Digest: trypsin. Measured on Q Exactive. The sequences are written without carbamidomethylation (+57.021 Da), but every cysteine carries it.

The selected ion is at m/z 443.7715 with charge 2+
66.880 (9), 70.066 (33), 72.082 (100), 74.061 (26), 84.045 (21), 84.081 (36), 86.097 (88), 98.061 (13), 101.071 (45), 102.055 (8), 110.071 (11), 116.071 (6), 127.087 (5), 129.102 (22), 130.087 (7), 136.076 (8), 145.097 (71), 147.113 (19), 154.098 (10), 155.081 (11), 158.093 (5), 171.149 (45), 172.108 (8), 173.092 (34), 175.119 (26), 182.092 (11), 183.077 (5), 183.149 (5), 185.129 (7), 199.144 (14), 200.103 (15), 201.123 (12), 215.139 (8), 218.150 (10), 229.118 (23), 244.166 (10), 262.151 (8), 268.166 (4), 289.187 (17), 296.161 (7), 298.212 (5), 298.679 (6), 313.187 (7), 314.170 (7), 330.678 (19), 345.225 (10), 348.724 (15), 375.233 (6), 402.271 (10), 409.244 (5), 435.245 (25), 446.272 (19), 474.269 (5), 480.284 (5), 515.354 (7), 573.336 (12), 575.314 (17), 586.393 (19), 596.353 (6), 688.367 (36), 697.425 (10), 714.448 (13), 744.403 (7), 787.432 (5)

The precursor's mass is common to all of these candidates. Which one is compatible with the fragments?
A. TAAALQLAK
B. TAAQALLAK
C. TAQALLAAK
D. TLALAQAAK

(C)
A count of matched b and y ions gives 4 for A, 5 for B, 8 for C and 4 for D.

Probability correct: 99%
Fragment annotation: y1 at 147.113, y2 at 218.150, y3 at 289.187, y4 at 402.271, y5 at 515.354, y6 at 586.393, y7 at 714.448, b2 at 173.092, y1-18 at 129.102, y1-17 at 130.087, y2-17 at 201.123, y7-17 at 697.425, b2-18 at 155.081, a1 at 74.061, a2 at 145.097, int(ALL) at 298.212, int(QAL) at 313.187, Q-17 immonium at 84.045, K-17 immonium at 84.081, L/I immonium at 86.097, Q immonium at 101.071